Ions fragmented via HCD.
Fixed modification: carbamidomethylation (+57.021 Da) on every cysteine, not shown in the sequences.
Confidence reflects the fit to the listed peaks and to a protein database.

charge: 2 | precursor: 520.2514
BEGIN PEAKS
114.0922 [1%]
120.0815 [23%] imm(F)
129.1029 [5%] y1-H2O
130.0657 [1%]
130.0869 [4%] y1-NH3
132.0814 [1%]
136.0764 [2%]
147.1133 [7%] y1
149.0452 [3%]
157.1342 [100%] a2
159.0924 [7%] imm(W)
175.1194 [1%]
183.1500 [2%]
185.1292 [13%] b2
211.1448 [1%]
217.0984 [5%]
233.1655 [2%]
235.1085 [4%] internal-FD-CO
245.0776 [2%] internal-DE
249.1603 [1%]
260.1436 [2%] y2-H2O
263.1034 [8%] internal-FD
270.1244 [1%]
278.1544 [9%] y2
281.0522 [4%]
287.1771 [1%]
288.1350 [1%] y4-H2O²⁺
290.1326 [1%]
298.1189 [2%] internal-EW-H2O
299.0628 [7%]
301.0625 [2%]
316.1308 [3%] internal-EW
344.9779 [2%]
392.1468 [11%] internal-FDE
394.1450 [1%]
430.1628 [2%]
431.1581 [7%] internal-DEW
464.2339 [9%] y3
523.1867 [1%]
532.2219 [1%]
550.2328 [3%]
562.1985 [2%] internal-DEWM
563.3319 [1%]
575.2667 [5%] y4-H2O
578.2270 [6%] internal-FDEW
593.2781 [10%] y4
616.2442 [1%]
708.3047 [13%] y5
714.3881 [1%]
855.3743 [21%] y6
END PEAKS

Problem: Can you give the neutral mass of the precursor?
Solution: It is 1038.488 Da, since (m/z − 1.00728) × 2 gives that value.

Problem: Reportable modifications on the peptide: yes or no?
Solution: No, none.

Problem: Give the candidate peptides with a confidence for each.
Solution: AIFDEWMK
Certainty: very high
Close rivals: none

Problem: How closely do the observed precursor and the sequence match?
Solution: Expected m/z 520.2495; deviation +3.6 ppm.

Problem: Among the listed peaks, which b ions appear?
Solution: b2.

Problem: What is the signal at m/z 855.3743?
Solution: m/z 855.3743 is labelled y6, which refers to the last 6 residues (FDEWMK), charge 1+.